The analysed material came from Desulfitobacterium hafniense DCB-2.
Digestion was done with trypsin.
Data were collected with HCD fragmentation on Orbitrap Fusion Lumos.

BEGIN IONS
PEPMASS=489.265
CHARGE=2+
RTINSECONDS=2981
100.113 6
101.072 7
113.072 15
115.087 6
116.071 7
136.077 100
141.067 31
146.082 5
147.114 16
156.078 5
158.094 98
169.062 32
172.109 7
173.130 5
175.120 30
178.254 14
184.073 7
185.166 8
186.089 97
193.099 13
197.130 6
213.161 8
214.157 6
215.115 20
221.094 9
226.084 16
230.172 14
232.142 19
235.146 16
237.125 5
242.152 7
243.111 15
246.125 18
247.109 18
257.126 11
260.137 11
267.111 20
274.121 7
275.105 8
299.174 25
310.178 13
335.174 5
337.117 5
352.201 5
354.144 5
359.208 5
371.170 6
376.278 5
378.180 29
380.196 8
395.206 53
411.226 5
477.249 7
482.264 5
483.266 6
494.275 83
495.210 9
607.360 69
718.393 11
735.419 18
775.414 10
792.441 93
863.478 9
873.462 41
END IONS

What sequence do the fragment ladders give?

Precursor m/z = 489.265, charge = 2+, neutral mass = 976.515 Da.

Reading from the C-terminal end, the y series starts at water plus a proton (19.018):
y1 175.120: +156.102 = R
y2 232.142: +57.022 = G
y3 395.206: +163.064 = Y
y4 494.275: +99.069 = V
y5 607.360: +113.085 = L/I
y6 735.419: +128.059 = Q
y7 792.441: +57.022 = G
y8 863.478: +71.037 = A
From the final y ion to the full peptide (MH+): 114.04 = N

The b ladder begins at 1.007 (a proton) and is read from the N-terminus:
b2 186.089: +185.082 = a gap that could be A + N, or G + Q
b3 243.111: +57.022 = G
b4 371.170: +128.059 = Q

So the match is NAGQIVYGR, and its mass works out to 976.509 Da. The steps do not tell L from I, so the letters chosen there are not shown by the ladders.

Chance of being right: 99%
Peak identities: imm Y (136.077) | a2 (158.094) | b2 (186.089) | y7 (792.441) | y4 (494.275) | y5 (607.360) | y3 (395.206) | b2-NH3 (169.062) | y1 (175.120) | y3-NH3 (378.180) | int. GQI (299.174) | a3 (215.115) | y2 (232.142) | y6 (735.419) | b3-NH3 (226.084) | b3 (243.111) | int. YG-CO (193.099) | y6-NH3 (718.393) | int. AGQ (257.126) | y7-NH3 (775.414) | y8 (863.478) | int. YG (221.094) | int. IV (213.161) | int. IV-CO (185.166) | imm Q (101.072) | y4-NH3 (477.249) | int. QI (242.152) | int. QI-CO (214.157) | b4 (371.170) | b4-NH3 (354.144)